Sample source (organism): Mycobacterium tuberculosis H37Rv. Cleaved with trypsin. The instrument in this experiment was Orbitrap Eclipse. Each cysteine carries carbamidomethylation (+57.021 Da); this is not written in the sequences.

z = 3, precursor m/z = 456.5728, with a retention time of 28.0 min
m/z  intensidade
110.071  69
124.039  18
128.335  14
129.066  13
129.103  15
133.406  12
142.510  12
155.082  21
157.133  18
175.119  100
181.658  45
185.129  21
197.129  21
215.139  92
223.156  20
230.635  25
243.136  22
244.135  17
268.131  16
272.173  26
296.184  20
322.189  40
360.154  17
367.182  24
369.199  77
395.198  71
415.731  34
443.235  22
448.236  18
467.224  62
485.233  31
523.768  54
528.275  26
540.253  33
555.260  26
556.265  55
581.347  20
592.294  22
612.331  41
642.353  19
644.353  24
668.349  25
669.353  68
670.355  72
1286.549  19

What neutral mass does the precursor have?
In daltons, 1366.697, from (m/z − 1.00728) × 3.

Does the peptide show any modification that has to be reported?
No.

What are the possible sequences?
{"LAHLAEGSEERR": 0.99}

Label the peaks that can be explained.
110.071 is immonium H, 157.133 is a2, 175.119 is y1, 185.129 is b2, 230.635 is y3^2, 322.189 is b3, 367.182 is y6^2, 395.198 is y10^3, 443.235 is y3-NH3, 467.224 is y8^2, 523.768 is y9^2, 592.294 is y10^2